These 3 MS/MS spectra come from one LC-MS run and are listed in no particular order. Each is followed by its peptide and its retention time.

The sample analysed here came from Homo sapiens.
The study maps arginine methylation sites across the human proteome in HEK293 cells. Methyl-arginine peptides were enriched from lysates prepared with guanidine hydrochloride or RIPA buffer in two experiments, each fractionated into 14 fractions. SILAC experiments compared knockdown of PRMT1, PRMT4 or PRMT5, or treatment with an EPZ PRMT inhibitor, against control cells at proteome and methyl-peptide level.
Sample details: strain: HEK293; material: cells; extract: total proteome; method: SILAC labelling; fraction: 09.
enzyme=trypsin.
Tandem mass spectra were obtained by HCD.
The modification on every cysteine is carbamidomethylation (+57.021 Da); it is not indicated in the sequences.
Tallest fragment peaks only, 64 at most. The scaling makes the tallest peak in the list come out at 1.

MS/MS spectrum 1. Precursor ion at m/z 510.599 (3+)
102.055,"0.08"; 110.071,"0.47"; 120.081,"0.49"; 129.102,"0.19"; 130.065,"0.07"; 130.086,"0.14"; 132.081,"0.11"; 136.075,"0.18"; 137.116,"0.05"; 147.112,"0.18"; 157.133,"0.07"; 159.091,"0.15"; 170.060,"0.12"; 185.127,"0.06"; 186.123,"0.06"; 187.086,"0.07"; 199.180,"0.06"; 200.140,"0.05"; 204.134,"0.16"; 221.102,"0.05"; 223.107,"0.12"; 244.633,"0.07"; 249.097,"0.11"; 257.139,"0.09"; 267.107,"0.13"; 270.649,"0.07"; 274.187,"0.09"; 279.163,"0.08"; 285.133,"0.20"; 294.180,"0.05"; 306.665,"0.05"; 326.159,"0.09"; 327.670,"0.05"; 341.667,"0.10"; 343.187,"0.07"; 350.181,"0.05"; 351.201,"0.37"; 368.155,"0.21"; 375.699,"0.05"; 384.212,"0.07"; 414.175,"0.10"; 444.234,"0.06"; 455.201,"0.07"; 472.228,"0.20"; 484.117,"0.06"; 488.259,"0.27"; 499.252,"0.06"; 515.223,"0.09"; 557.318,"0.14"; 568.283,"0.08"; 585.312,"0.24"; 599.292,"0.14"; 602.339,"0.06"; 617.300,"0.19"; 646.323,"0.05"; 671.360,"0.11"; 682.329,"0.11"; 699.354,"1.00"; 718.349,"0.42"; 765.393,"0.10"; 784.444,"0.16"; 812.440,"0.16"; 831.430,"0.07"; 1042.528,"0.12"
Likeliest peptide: WRELNLTEHFGK [99%]
Peak annotations:
147.11 y1 +K
204.13 y2 +G
351.20 y3 +F
488.26 y4 +H
244.63 y4++
617.30 y5 +E
718.35 y6 +T
831.43 y7 +L
343.19 b2 +WR
472.23 b3 +E
585.31 b4 +L
699.35 b5 +N
350.18 b5++
812.44 b6 +L
1042.53 b8 +TE
129.10 y1-H2O
130.09 y1-NH3
186.12 y2-H2O
599.29 y5-H2O
326.16 b2-NH3
455.20 b3-NH3
568.28 b4-NH3
682.33 b5-NH3
341.67 b5-NH3++
444.23 a3
557.32 a4
671.36 a5
784.44 a6
765.39 parent++
249.10 int(EH-H2O)
257.14 int(HF-CO)
267.11 int(EH)
285.13 int(HF)
368.16 int(TEH)
414.18 int(EHF)
515.22 int(TEHF)
102.06 immonium E
110.07 immonium H
120.08 immonium F
159.09 immonium W
Elution time: 38.6 minutes

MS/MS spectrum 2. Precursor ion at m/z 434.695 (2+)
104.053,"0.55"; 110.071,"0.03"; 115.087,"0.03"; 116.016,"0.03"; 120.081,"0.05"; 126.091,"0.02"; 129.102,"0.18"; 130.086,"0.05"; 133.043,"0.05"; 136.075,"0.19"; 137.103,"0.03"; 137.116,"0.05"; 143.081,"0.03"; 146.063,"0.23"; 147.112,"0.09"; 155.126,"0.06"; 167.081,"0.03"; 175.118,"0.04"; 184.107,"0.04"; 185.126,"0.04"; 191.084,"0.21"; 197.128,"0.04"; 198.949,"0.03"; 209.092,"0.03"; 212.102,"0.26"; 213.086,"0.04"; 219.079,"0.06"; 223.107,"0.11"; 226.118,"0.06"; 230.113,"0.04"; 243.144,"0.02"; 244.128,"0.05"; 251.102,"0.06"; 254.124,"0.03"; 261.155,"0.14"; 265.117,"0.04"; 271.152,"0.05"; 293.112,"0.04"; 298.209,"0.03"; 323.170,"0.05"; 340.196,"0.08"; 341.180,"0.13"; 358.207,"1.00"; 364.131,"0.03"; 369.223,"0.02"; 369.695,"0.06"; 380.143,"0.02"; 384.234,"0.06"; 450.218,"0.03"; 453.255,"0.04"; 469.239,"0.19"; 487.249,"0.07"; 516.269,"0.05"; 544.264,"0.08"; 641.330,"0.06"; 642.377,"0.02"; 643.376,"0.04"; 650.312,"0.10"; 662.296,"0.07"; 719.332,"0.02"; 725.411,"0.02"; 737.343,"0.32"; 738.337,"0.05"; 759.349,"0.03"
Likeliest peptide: MSYEPNK [99%]
Peak annotations:
147.11 y1 +K
261.16 y2 +N
358.21 y3 +P
487.25 y4 +E
244.13 y4++
650.31 y5 +Y
737.34 y6 +S
219.08 b2 +MS
129.10 y1-H2O
130.09 y1-NH3
243.14 y2-H2O
340.20 y3-H2O
341.18 y3-NH3
469.24 y4-H2O
719.33 y6-H2O
364.13 b3-H2O
191.08 a2
184.11 int(PN-CO)
212.10 int(PN)
223.11 int(SY-CO)
251.10 int(SY)
265.12 int(YE-CO)
293.11 int(YE)
380.14 int(SYE)
104.05 immonium M
136.08 immonium Y
Elution time: 11.1 minutes

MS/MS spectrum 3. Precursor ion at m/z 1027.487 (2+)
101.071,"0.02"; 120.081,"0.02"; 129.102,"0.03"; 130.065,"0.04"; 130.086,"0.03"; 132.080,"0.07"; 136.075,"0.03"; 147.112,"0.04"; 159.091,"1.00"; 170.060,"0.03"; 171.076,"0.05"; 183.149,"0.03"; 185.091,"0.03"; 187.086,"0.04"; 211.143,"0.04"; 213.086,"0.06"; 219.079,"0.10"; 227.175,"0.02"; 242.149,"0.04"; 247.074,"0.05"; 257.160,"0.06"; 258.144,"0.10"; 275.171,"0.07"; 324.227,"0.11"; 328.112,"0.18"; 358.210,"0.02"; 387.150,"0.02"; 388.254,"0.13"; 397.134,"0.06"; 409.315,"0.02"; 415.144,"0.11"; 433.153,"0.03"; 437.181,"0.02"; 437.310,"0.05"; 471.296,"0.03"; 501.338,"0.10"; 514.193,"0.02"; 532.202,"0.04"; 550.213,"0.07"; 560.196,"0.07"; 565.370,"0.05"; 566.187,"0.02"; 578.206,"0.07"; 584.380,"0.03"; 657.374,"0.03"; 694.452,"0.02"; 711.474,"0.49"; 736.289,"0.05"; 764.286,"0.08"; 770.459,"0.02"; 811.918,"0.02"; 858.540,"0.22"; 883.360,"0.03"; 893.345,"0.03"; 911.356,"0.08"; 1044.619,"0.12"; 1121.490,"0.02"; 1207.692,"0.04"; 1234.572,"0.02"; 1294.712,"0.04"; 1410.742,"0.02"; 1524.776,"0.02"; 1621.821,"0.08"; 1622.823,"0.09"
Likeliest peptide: DMWPDDSYWFPLLLQK [99%]
Peak annotations:
147.11 y1 +K
275.17 y2 +Q
388.25 y3 +L
501.34 y4 +L
711.47 y6 +PL
858.54 y7 +F
1044.62 y8 +W
1207.69 y9 +Y
1294.71 y10 +S
1524.78 y12 +DD
1621.82 y13 +P
247.07 b2 +DM
433.15 b3 +W
129.10 y1-H2O
130.09 y1-NH3
257.16 y2-H2O
258.14 y2-NH3
694.45 y6-NH3
415.14 b3-H2O
219.08 a2
183.15 int(PL-CO)
185.09 int(PD-CO)
211.14 int(PL)
213.09 int(PD)
227.18 int(LL)
242.15 int(LQ)
324.23 int(PLL)
328.11 int(PDD)
358.21 int(FPL)
437.18 int(SYW)
437.31 int(PLLL)
471.30 int(FPLL)
514.19 int(WPDD)
565.37 int(PLLLQ)
578.21 int(PDDSY)
764.29 int(PDDSYW)
101.07 immonium Q
120.08 immonium F
136.08 immonium Y
159.09 immonium W
1622.82 y13 13C
Elution time: 65.2 minutes